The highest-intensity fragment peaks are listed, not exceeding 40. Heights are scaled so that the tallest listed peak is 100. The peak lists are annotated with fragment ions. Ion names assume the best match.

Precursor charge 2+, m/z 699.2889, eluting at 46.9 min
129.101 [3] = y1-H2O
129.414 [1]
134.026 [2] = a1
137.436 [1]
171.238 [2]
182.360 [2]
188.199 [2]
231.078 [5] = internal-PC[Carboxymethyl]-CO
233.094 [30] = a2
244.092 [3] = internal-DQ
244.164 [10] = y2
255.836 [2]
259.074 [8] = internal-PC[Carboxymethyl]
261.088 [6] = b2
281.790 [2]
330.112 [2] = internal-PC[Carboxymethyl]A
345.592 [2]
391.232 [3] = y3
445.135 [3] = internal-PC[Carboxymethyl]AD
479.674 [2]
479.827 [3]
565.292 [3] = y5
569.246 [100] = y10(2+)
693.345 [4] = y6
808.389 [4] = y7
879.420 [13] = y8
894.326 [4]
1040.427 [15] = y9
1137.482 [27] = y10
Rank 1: C[Carboxymethyl]VPC[Carboxymethyl]ADQSSFPK
Estimated probability: 99%
Modifications: carboxymethylation on C1 and carboxymethylation on C4
Chemical formula: C58H88N14O22S2
Calculated mass: 1396.5639 Da
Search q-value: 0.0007
Protein: Serotransferrin (TF, Q29443)
Organism: Bos taurus
Measured neutral mass: 1396.563 Da

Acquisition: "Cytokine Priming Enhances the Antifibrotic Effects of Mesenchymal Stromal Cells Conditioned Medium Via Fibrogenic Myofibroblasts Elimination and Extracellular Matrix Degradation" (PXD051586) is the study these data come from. Source species: Homo sapiens. Sample details: strain: adipose-derived mesenchymal stromal cells; material: conditioned medium; treatment: none (resting); extract: proteins retained on 3 kDa filter. Peptides were produced with trypsin as the protease. The experiment used Orbitrap Fusion as its mass spectrometer.